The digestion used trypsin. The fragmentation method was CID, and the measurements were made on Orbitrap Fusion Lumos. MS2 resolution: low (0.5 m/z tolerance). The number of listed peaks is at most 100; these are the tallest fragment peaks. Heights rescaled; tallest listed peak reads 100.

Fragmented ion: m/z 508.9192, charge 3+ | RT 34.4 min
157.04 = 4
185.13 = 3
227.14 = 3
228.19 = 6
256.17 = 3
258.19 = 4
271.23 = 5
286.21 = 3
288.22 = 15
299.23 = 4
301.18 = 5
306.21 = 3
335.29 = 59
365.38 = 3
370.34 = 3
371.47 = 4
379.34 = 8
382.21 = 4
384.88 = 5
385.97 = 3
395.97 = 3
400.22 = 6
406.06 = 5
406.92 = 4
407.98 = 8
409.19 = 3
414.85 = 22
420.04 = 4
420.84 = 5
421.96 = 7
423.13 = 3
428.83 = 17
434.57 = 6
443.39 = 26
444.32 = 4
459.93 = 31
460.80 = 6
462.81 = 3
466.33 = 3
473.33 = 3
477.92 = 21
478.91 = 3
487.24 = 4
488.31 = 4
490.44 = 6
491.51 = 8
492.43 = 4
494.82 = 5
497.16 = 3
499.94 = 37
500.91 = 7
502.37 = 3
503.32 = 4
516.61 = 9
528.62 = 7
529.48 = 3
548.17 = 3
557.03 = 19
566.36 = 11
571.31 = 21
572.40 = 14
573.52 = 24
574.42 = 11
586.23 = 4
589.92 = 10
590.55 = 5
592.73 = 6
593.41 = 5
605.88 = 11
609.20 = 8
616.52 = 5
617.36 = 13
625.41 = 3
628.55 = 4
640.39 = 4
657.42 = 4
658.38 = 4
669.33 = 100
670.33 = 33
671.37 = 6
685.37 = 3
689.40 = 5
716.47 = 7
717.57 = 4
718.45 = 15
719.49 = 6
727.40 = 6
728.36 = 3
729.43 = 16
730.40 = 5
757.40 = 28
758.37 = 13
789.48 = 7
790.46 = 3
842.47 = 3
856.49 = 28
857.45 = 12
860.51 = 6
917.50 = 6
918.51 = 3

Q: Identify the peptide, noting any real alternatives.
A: GRELDWVPEHMR
Certainty: near certain, 99%

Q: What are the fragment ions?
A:
ion	m/z
y5	669.33
y5^2	335.29
y5 isotope	670.33
b7	856.49
b6	757.40
y3	443.39
b5	571.31
y7^2	477.92
b7^2	428.83
y2-H2O	288.22
b6 isotope	758.37
b7 isotope	857.45
b6^2	379.34
y3 isotope	444.32
y2	306.21

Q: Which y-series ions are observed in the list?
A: y2, y3, y5 and y7.